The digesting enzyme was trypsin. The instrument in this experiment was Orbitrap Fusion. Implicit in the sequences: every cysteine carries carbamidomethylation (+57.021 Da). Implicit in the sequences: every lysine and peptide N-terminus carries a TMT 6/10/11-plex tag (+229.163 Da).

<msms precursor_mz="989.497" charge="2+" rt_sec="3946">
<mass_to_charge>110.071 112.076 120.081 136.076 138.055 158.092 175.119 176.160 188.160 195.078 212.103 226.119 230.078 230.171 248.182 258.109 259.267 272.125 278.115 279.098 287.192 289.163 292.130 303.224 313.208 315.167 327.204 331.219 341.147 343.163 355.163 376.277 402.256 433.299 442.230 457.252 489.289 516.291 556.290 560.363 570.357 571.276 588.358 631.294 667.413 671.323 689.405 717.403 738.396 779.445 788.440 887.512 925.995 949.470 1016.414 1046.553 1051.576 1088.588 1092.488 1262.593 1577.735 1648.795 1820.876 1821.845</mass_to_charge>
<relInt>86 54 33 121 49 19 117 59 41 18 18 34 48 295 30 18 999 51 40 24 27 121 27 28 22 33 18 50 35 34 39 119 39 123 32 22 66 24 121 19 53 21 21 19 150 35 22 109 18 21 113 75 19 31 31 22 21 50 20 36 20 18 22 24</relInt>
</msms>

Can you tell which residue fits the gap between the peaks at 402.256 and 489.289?
Delta = 87.033; match: serine (S) (residue mass 87.032).

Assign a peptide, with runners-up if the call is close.
TASVEAVYQEDFYAR, high, 90%

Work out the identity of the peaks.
[(175.119, "y1"), (556.290, "y4"), (671.323, "y5"), (631.294, "y10++"), (331.219, "b1"), (402.256, "b2"), (489.289, "b3"), (588.358, "b4"), (717.403, "b5"), (788.440, "b6"), (887.512, "b7"), (158.092, "y1-NH3"), (303.224, "a1"), (560.363, "a4"), (689.405, "a5"), (120.081, "immonium F"), (136.076, "immonium Y"), (230.171, "intact tag")]

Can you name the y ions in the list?
y1, y4, y5 and y10.

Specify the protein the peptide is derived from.
Beta-galactosidase GanA (ganA, O07012), residues 549 to 563.